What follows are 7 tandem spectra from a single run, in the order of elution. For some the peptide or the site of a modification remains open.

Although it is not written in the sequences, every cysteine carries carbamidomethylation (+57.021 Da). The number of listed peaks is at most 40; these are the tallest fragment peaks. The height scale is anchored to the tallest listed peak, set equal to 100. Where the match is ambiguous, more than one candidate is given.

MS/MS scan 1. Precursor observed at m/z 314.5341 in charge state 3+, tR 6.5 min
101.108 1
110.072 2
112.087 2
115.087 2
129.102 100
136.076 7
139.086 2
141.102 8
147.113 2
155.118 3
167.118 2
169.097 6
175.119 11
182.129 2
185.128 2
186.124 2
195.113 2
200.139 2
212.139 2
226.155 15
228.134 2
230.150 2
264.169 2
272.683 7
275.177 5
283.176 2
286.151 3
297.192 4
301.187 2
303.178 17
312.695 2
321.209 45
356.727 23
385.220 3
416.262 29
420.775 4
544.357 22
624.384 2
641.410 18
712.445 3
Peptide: TKAPKIQR 99%
Backbone bonds with an ion: 7 of 7
Peak annotations: 175.119 [y1]; 303.178 [y2]; 416.262 [y3]; 544.357 [y4]; 272.683 [y4^2+]; 641.410 [y5]; 321.209 [y5^2+]; 712.445 [y6]; 356.727 [y6^2+]; 420.775 [y7^2+]; 230.150 [b2]; 301.187 [b3]; 286.151 [y2-NH3]; 264.169 [y4-NH3^2+]; 624.384 [y5-NH3]; 312.695 [y5-NH3^2+]; 212.139 [b2-H2O]; 283.176 [b3-H2O]; 141.102 [int. AP-CO]; 169.097 [int. AP]; 200.139 [int. KA]; 226.155 [int. PK]; 297.192 [int. KAP]; 101.108 [imm(K)]; 112.087 [imm(R-NH3)]

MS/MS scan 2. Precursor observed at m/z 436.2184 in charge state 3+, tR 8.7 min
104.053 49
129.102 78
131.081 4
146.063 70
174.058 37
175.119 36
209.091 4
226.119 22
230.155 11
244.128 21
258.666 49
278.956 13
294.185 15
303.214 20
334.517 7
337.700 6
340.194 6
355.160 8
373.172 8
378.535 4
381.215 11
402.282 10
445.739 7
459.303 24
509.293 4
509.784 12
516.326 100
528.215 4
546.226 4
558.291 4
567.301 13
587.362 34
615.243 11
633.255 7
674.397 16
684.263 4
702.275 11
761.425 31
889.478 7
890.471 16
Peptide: (+43.01)-MDKQSSAGGVKR 90%
Backbone bonds with an ion: 10 of 11
Peak annotations: 175.119 [y1]; 303.214 [y2]; 402.282 [y3]; 459.303 [y4]; 230.155 [y4^2+]; 516.326 [y5]; 258.666 [y5^2+]; 587.362 [y6]; 294.185 [y6^2+]; 674.397 [y7]; 337.700 [y7^2+]; 761.425 [y8]; 381.215 [y8^2+]; 889.478 [y9]; 509.293 [y10^2+]; 558.291 [y11-NH3^2+]; 244.128 [int. DK]; 104.053 [imm(M)]

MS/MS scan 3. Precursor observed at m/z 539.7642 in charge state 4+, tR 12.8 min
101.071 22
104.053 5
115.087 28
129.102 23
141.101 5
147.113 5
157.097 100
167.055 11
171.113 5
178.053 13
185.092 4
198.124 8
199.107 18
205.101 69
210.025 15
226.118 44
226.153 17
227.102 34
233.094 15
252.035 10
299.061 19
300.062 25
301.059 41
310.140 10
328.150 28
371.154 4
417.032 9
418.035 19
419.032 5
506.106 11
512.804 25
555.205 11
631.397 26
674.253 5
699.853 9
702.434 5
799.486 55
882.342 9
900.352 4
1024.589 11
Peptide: TMPETPTGDSDPQPAPKKMK 90%
Backbone bonds with an ion: 7 of 19
Peak annotations: 147.113 [y1]; 631.397 [y5]; 702.434 [y6]; 799.486 [y7]; 1024.589 [y9]; 512.804 [y9^2+]; 699.853 [y13^2+]; 233.094 [b2]; 129.102 [y1-H2O]; 205.101 [a2]; 310.140 [int. PET-H2O]; 328.150 [int. PET]; 371.154 [int. PTGD]; 101.071 [imm(Q)]; 104.053 [imm(M)]

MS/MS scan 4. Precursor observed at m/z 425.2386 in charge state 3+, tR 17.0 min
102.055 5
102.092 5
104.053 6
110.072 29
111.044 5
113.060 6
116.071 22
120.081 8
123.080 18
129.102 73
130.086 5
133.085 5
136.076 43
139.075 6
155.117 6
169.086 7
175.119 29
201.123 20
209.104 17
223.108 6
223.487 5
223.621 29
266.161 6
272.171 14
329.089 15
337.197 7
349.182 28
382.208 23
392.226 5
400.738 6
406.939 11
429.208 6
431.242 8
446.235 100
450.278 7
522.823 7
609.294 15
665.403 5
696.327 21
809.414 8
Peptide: KAHKISYPSSR 99%
Backbone bonds with an ion: 7 of 10
Peak annotations: 175.119 [y1]; 349.182 [y3]; 446.235 [y4]; 223.621 [y4^2+]; 609.294 [y5]; 696.327 [y6]; 809.414 [y7]; 337.197 [b3]; 665.403 [b6]; 429.208 [y4-NH3]; 201.123 [int. IS]; 209.104 [int. AH]; 266.161 [int. HK]; 450.278 [int. AHKI]; 110.072 [imm(H)]; 136.076 [imm(Y)]

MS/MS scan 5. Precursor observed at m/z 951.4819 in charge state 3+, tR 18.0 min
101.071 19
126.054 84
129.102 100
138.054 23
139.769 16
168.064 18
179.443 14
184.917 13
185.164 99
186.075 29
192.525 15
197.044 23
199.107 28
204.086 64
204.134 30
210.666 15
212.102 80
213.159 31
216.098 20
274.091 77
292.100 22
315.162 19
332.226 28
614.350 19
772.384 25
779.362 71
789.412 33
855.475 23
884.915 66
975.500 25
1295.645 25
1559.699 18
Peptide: LVEGKSQIQTPNPNQDQWSGQNAKGK 90%
Backbone bonds with an ion: 9 of 25
Peak annotations: 204.134 [y2]; 332.226 [y3]; 789.412 [y8]; 975.500 [y9]; 779.362 [y14^2+]; 884.915 [y16^2+]; 213.159 [b2]; 614.350 [b6]; 855.475 [b8]; 129.102 [y1-H2O]; 772.384 [y8-NH3]; 185.164 [a2]; 315.162 [int. EGK]; 101.071 [imm(Q)]

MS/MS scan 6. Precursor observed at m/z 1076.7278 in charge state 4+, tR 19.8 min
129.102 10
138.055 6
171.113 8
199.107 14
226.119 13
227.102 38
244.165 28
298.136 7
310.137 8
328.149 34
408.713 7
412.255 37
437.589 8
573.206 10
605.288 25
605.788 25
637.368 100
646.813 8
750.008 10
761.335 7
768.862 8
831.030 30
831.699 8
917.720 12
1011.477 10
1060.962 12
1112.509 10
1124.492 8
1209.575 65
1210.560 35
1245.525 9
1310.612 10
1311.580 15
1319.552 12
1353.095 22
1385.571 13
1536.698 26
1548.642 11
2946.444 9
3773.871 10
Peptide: (+42.01)-M(+15.99)DKQSSAGGVKRSVPCDSNEANEMMPETPTGDSDPQPAPK 25% / (+42.01)-MDKQSSAGGVKRSVPCDSNEANEMM(+15.99)PETPTGDSDPQPAPK 15% / (+42.01)-MDKQSSAGGVKRSVPCDSNEANEM(+15.99)MPETPTGDSDPQPAPK 15% / something else 45%
Too few site-determining ions to place the modification firmly.
Peak annotations (best match): 244.165 [y2]; 412.255 [y4]; 637.368 [y6]; 1011.477 [y10]; 1112.509 [y11]; 1209.575 [y12]; 605.288 [y12^2+]; 1310.612 [y13]; 1536.698 [y15]; 768.862 [y15^2+]; 129.102 [y1-H2O]; 646.813 [y13-H2O^2+]; 171.113 [int. TP-CO]; 199.107 [int. TP]; 226.119 [int. PQ]; 227.102 [int. PE]; 310.137 [int. PET-H2O]; 328.149 [int. PET]; 605.788 [y12^2+ isotope]

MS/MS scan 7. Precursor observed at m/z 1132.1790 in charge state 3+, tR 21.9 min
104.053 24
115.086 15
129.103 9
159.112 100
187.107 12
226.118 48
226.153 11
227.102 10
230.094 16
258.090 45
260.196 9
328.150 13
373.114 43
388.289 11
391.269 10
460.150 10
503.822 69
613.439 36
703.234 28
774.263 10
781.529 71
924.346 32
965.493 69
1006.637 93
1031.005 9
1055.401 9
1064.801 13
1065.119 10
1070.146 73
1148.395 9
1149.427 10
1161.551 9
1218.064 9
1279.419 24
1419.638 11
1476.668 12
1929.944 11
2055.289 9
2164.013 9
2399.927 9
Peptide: SVPCDSNEANEMMPETSSGYSDPQPAPKKLK 90%
Backbone bonds with an ion: 9 of 30
Peak annotations: 260.196 [y2]; 388.289 [y3]; 613.439 [y5]; 781.529 [y7]; 391.269 [y7^2+]; 1006.637 [y9]; 503.822 [y9^2+]; 965.493 [y18^2+]; 1031.005 [y19^2+]; 1218.064 [y22^2+]; 1070.146 [y29^3+]; 187.107 [b2]; 129.103 [y1-H2O]; 159.112 [a2]; 226.118 [int. PQ]; 226.153 [int. PK]; 227.102 [int. PE]; 230.094 [int. PC-CO]; 258.090 [int. PC]; 328.150 [int. PET]; 373.114 [int. PCD]; 460.150 [int. PCDS]; 703.234 [int. PCDSNE]; 104.053 [imm(M)]

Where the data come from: The sample was sourced from Homo sapiens. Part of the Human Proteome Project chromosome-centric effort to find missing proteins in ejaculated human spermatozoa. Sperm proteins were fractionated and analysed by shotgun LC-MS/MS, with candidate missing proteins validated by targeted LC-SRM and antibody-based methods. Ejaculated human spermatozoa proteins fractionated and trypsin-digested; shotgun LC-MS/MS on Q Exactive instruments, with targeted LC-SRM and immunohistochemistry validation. Conditions of this sample: material: ejaculated spermatozoa. Protease for the digest: trypsin. How were the ions fragmented? By HCD.